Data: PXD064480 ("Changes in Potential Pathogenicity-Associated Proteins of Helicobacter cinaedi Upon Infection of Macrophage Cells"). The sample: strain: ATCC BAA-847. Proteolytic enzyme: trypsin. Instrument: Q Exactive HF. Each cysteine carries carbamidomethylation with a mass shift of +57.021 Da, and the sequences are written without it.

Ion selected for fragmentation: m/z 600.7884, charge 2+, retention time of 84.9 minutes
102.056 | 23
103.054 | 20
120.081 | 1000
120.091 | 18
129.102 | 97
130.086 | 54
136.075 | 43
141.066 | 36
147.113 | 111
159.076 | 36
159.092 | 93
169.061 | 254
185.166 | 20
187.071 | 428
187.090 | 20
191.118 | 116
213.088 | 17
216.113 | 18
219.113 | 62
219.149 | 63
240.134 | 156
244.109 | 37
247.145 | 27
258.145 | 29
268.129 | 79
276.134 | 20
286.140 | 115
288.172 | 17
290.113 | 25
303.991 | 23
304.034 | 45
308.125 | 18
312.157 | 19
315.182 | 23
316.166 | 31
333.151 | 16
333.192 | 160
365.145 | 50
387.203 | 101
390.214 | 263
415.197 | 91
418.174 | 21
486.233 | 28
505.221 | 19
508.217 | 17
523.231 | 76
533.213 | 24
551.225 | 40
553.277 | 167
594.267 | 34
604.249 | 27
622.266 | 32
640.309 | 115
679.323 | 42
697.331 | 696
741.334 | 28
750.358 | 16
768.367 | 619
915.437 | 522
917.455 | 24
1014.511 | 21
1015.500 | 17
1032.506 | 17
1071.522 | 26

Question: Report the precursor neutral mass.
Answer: The calculation (m/z − 1.00728) × 2 returns 1199.562 Da.

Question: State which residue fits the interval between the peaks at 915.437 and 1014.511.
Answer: Measured gap 99.074 versus residue mass 99.068: a match to valine (V).

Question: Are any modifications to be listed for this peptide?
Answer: No, there is none to report.

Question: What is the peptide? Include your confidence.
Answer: EGVFAGSYGWK [0.99]

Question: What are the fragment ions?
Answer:
m/z 102.06: a1+
m/z 120.08: imm(F)
m/z 129.10: y1-H2O+
m/z 130.09: y1-NH3+
m/z 136.08: imm(Y)
m/z 147.11: y1+
m/z 159.08: a2+
m/z 159.09: imm(W)
m/z 169.06: b2-H2O+
m/z 187.07: b2+
m/z 191.12: int. FA-CO
m/z 216.11: int. GW-CO
m/z 219.11: int. FA
m/z 219.15: int. VF-CO
m/z 244.11: int. GW
m/z 247.15: int. VF
m/z 258.15: a3+
m/z 268.13: b3-H2O+
m/z 276.13: int. FAG
m/z 286.14: b3+
m/z 290.11: int. GSY-H2O
m/z 308.13: int. GSY
m/z 315.18: y2-H2O+
m/z 316.17: y2-NH3+
m/z 333.19: y2+
m/z 365.15: int. GSYG
m/z 390.21: y3+
m/z 415.20: b4-H2O+
m/z 486.23: b5-H2O+
m/z 553.28: y4+
m/z 640.31: y5+
m/z 679.32: y6-H2O+
m/z 697.33: y6+
m/z 750.36: y7-H2O+
m/z 768.37: y7+
m/z 915.44: y8+
m/z 1014.51: y9+
m/z 1071.52: y10+